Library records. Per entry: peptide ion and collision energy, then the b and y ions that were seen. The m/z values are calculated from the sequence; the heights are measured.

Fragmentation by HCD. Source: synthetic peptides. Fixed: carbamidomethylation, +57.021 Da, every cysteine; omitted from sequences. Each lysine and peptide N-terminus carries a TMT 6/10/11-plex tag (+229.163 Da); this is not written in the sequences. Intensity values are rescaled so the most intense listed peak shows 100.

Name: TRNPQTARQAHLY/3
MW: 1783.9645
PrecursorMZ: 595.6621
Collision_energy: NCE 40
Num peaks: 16
182.08 35 y1
244.16 77 b2++
295.17 52 y2
301.18 74 b3++
331.22 13 b1
413.74 23 b5++
432.22 16 y3
464.26 16 b6++
487.32 16 b2
499.78 13 b7++
577.83 52 b8++
641.86 32 b9++
677.38 45 b10++
745.91 100 b11++
959.51 19 y8
1184.62 26 y10

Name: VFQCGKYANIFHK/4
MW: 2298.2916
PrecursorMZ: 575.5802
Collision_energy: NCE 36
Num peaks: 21
257.17 24 y2++
329.24 7 b1
330.71 8 y3++
376.28 38 y1
444.27 1 y5++
476.31 8 b2
513.33 57 y2
589.84 43 b6++
604.37 10 b3
657.69 2 y12+++
660.40 31 y3
671.37 20 b7++
706.89 23 b8++
763.91 100 b9++
768.46 2 y9++
773.49 4 y4
820.46 23 b10++
848.47 2 y10++
887.53 3 y5
893.99 9 b11++
958.57 2 y6

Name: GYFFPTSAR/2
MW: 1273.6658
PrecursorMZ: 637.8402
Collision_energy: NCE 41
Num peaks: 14
175.12 72 y1
246.16 10 y2
287.19 24 b1
333.19 6 y3
434.24 2 y4
450.26 49 b2
531.29 25 y5
597.32 100 b3
678.36 13 y6
744.39 75 b4
825.43 11 y7
942.49 7 b6
988.49 9 y8
1029.52 4 b7

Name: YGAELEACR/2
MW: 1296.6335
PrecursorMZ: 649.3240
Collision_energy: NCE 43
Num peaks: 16
175.12 74 y1
335.15 10 y2
393.23 20 b1
406.19 60 y3
450.26 20 b2
521.29 32 b3
535.23 7 y4
648.31 29 y5
650.33 100 b4
763.42 32 b5
777.36 6 y6
848.39 6 y7
892.46 38 b6
905.41 24 y8
963.50 8 b7
1123.53 11 b8

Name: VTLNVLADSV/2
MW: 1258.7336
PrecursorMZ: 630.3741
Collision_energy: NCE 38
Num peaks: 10
118.09 5 y1
205.12 18 y2
320.15 2 y3
430.29 11 b2
543.37 15 b3
657.41 100 b4
756.48 82 b5
869.57 16 b6
940.60 5 b7
1055.63 5 b8

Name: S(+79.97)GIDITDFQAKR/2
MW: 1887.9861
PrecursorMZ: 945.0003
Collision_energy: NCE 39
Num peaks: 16
175.12 53 y1
397.17 17 b1
454.19 3 b2
532.38 13 y2
567.27 4 b3
603.41 8 y3
604.35 19 y8++
661.87 2 y9++
682.30 10 b4
731.47 7 y4
746.92 3 y11++
878.54 100 y5
993.57 11 y6
1094.62 13 y7
1207.70 39 y8
1322.73 12 y9